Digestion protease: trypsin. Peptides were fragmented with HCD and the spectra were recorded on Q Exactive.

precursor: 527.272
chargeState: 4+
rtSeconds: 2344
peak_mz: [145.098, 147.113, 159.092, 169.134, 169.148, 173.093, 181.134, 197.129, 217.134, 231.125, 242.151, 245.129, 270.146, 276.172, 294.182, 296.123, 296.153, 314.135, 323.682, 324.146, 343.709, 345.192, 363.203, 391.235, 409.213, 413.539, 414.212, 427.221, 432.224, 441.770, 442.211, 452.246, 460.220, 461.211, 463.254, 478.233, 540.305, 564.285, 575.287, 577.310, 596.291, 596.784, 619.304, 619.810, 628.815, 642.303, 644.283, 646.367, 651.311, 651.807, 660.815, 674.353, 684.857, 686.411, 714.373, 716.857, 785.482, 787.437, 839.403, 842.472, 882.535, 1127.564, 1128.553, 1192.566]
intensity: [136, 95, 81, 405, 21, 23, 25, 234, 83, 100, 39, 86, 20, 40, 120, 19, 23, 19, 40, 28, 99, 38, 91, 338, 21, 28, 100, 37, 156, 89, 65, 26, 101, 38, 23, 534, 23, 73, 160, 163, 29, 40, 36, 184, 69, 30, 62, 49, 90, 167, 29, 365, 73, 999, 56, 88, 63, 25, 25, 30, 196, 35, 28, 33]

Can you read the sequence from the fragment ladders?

In neutral form, the 4+ precursor at m/z 527.272 has a mass of 2105.059 Da.

y fragments, read from the C-terminus, starting with one water and one proton (19.018):
y1 147.113: +128.095 = K
y2 294.182: +147.069 = F
y3 391.235: +97.053 = P
y4 577.310: +186.075 = W
y5 714.373: +137.063 = H
y6 842.472: +128.099 = K
From the end of the y ladder to the whole peptide (MH+): 1263.59 = a gap of unknown composition

The b series goes from the N-terminus, and its starting value is a proton (1.007):
b2 276.172: +275.165 = a gap, perhaps F + K
b3 363.203: +87.031 = S
b4 478.233: +115.030 = D
b5 575.287: +97.054 = P
b6 674.353: +99.066 = V
b7 787.437: +113.084 = L/I

Between the cleavages of b 787.437 and y 842.472, by the precursor mass: 477.16 = a gap of unknown composition

What the steps support is [275.165]SDPVL[477.16]KHWPFK; they leave the rest open. Any L could be I.

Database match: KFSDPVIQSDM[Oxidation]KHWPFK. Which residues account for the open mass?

275.165 = KF (calculated 275.163)
477.16 = QSDM[Oxidation] (calculated 477.153)
Its calculated mass is 2105.040 Da, and the precursor gives 2105.059.

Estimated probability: 99%
Peak identities: y1 at 147.113, y2 at 294.182, y3 at 391.235, y4 at 577.310, y5 at 714.373, y6 at 842.472, y9^2 at 596.291, y11^2 at 716.857, b2 at 276.172, b3 at 363.203, b4 at 478.233, b5 at 575.287, b6 at 674.353, b7 at 787.437, y9-CH4SO at 1127.564, y9-CH4SO^2 at 564.285, y10-H2O^2 at 651.311, y10-NH3^2 at 651.807, y11-CH4SO^2 at 684.857, b3-H2O at 345.192, b4-H2O at 460.220, Imm-W at 159.092
Further peaks fit a co-eluting peptide: TAPVPESILK (2+), giving b2 at 173.093, b3 at 270.146, y6 at 686.411, y7 at 785.482, y8 at 882.535